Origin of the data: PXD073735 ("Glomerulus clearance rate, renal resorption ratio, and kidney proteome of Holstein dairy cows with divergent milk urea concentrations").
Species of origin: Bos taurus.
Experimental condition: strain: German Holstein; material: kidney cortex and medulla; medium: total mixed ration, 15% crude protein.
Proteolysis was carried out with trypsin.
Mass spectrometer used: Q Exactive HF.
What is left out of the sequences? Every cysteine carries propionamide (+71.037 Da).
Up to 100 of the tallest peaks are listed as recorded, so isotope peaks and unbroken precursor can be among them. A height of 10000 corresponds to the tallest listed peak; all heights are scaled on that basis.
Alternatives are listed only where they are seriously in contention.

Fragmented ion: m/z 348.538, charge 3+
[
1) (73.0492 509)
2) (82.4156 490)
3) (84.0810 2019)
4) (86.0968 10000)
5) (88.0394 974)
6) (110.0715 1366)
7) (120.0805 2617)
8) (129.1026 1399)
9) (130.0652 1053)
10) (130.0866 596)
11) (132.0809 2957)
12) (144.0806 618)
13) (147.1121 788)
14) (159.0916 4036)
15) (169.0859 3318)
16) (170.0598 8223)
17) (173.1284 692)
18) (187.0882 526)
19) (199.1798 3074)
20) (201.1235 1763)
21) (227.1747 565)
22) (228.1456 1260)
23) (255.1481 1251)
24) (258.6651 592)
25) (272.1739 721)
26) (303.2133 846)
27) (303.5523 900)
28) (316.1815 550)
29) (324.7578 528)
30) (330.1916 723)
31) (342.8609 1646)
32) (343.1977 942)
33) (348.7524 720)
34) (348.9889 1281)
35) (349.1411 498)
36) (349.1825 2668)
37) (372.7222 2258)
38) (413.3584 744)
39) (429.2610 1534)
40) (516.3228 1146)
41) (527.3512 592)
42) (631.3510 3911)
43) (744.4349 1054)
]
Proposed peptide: WLLDNVRK (medium); alternatively WILDNVRK (very low)
Neutral mass: 1042.592 Da
Identified fragments, assuming the first: imm. K-NH3 84.0810, imm. L/I 86.0968, imm. D 88.0394, y1-H2O 129.1026, y1-NH3 130.0866, y1 147.1121, imm. W 159.0916, internal LL-CO 199.1798, internal LL 227.1747, y4 2+ 258.6651, a2 272.1739, y2 303.2133, y5 2+ 316.1815, p-NH3 3+ 342.8609, p-NH3 3+ isotope 343.1977, y6 2+ 372.7222, y7 2+ 429.2610, y4 516.3228, y5 631.3510, y6 744.4349